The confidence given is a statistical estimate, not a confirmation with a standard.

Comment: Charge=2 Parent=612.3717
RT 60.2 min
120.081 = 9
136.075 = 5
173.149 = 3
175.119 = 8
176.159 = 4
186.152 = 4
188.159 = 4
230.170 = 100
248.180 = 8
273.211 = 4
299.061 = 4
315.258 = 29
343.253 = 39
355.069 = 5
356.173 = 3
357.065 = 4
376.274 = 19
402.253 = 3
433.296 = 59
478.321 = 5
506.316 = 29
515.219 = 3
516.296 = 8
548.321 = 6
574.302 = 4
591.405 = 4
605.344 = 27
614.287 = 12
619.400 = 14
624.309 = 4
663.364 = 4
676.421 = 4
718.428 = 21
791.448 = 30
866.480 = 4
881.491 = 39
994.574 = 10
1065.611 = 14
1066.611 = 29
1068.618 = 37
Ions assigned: 376.274 (y1 +K[TMT6plex]), 433.296 (y2 +G), 548.321 (y3 +D), 605.344 (y4 +G), 718.428 (y5 +L), 881.491 (y6 +Y), 343.253 (b1 +[TMT6plex]-I), 506.316 (b2 +Y), 619.400 (b3 +L), 676.421 (b4 +G), 791.448 (b5 +D), 315.258 (a1), 478.321 (a2), 591.405 (a3), 136.075 (immonium Y), 230.170 (whole tag)
First choice: [TMT6plex]-IYLGDGK[TMT6plex] - 50% or [TMT6plex]-LYLGDGK[TMT6plex] - 50%

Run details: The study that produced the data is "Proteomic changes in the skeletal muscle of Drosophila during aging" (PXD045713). The material is from Drosophila melanogaster. Sample conditions: run type: fraction series; strain: w1118; material: thorax (skeletal muscle), male; mixed conditions: age 1 week and 8 weeks; fraction: 3. The protein sample was treated with trypsin for digestion. Fragmentation: HCD; instrument: Orbitrap Fusion.